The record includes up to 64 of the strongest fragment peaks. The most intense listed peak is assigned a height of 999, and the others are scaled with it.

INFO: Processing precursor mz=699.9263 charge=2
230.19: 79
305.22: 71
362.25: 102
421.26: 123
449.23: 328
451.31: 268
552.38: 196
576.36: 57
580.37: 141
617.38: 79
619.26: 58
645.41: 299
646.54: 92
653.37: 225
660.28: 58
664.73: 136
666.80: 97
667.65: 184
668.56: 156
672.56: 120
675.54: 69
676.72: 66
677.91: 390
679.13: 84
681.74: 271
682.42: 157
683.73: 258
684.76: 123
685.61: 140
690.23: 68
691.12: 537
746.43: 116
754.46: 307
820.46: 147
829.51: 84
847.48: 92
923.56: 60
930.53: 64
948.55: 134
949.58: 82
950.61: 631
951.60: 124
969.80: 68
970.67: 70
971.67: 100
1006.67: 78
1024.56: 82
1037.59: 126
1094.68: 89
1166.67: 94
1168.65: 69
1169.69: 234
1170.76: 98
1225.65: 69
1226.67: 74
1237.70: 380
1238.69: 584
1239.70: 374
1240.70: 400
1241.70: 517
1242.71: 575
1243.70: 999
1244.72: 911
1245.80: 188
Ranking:
* (+304.21)-GSPVTTTK(+304.21), 0.99
PTMs: a TMTpro tag on the N-terminus and a TMTpro tag on K8
Formula: C49[13C]14H109N11[15N]4O19
Precursor mass error: +0.4 ppm
Matched intensity: 31%
Backbone bonds with an ion: 6 of 7
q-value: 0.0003
Source protein: G protein-regulated inducer of neurite outgrowth 1 (GPRIN1, Q7Z2K8)
Protein positions: 614-621
Species: Homo sapiens
Observed mass: 1397.838 Da
Fragment annotation:
230.19: 79 [unknown]
305.22: 71 [unknown]
362.25: 102 [b1]
421.26: 123 [a2]
449.23: 328 [b2]
451.31: 268 [y1]
552.38: 196 [y2]
576.36: 57 [unknown]
580.37: 141 [unknown]
617.38: 79 [a4]
619.26: 58 [unknown]
645.41: 299 [b4]
646.54: 92 [b4 M+1]
653.37: 225 [y3]
660.28: 58 [unknown]
664.73: 136 [unknown]
666.80: 97 [unknown]
667.65: 184 [unknown]
668.56: 156 [unknown]
672.56: 120 [unknown]
675.54: 69 [unknown]
676.72: 66 [unknown]
677.91: 390 [unknown]
679.13: 84 [unknown]
681.74: 271 [unknown]
682.42: 157 [unknown]
683.73: 258 [unknown]
684.76: 123 [unknown]
685.61: 140 [unknown]
690.23: 68 [unknown]
691.12: 537 [prec-H2O^2]
746.43: 116 [b5]
754.46: 307 [y4]
820.46: 147 [unknown]
829.51: 84 [b6-H2O]
847.48: 92 [b6]
923.56: 60 [unknown]
930.53: 64 [b7-H2O]
948.55: 134 [b7]
949.58: 82 [b7 M+1]
950.61: 631 [y6]
951.60: 124 [y6 M+1]
969.80: 68 [unknown]
970.67: 70 [unknown]
971.67: 100 [unknown]
1006.67: 78 [unknown]
1024.56: 82 [unknown]
1037.59: 126 [y7]
1094.68: 89 [unknown]
1166.67: 94 [unknown]
1168.65: 69 [unknown]
1169.69: 234 [unknown]
1170.76: 98 [unknown]
1225.65: 69 [unknown]
1226.67: 74 [unknown]
1237.70: 380 [unknown]
1238.69: 584 [unknown]
1239.70: 374 [unknown]
1240.70: 400 [unknown]
1241.70: 517 [unknown]
1242.71: 575 [unknown]
1243.70: 999 [unknown]
1244.72: 911 [unknown]
1245.80: 188 [unknown]

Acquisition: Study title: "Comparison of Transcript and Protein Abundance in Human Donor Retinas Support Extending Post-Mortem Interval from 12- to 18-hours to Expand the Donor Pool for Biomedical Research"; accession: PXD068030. Taxonomy: Homo sapiens. Conditions of this sample: material: retina (macular punch inferior to fovea); mixed in multiplex: post-mortem interval 12 h and 18 h, 7 donors; fraction: high pH fraction 26% acetonitrile. Enzyme used for proteolysis: trypsin. Mass spectrometer Orbitrap Eclipse, fragmentation CID. The fragment scans are low resolution (about ±0.5 m/z).